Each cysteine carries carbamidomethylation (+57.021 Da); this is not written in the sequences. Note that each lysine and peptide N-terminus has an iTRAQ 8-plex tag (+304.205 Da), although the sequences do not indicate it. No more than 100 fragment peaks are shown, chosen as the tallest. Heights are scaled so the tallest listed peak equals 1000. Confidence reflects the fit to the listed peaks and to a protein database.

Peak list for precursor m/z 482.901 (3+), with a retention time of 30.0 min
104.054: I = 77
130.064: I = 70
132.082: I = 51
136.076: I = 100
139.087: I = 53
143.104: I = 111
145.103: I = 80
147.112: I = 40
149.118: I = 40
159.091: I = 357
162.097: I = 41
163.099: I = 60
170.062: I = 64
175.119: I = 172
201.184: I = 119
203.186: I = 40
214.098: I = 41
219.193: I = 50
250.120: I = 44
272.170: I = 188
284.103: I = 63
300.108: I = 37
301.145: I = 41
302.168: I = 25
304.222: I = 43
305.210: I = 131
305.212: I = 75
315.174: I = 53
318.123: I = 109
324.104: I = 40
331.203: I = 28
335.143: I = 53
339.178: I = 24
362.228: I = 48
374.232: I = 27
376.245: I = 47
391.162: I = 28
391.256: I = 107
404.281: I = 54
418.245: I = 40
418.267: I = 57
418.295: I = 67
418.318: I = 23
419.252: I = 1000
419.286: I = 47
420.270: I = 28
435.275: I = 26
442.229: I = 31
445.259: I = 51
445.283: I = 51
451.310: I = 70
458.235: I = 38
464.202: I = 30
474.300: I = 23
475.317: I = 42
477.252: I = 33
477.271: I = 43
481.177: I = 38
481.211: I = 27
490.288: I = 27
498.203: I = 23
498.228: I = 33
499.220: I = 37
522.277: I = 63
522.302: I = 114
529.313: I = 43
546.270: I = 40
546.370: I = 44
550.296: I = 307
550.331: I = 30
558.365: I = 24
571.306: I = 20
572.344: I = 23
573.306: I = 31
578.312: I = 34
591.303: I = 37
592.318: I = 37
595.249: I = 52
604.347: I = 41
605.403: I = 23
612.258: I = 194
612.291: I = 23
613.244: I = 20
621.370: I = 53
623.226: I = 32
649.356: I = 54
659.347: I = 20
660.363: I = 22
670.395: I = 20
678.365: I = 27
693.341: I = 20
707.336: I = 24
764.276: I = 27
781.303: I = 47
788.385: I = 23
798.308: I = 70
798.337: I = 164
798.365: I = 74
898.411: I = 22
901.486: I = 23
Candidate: NMVWNYCR, very high
Mods: only the fixed ones | Formula: C56[13C]7H95N18[15N]O16S2 | Protein match: Myosin IC (MYO1C, A0ABI8ALD7) | Position in protein: 862-869 | Organism: Felis catus | Order taken from the database: N5-Y6
Marked peaks: 104.05 immonium M; 136.08 immonium Y; 159.09 immonium W; 175.12 y(1); 305.21 whole tag; 318.12 y(2)-NH3; 335.14 y(2); 391.16 y(5)-NH3^2; 391.26 a(1); 419.25 b(1); 481.18 y(3)-NH3; 522.30 a(2); 550.30 b(2); 612.26 y(4); 621.37 a(3); 649.36 b(3); 781.30 y(5)-NH3; 798.34 y(5)

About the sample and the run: The sample was taken from Felis catus. Conditions of this sample: time: 7 days post-infection. The digest was prepared with trypsin. Acquired on TripleTOF 5600.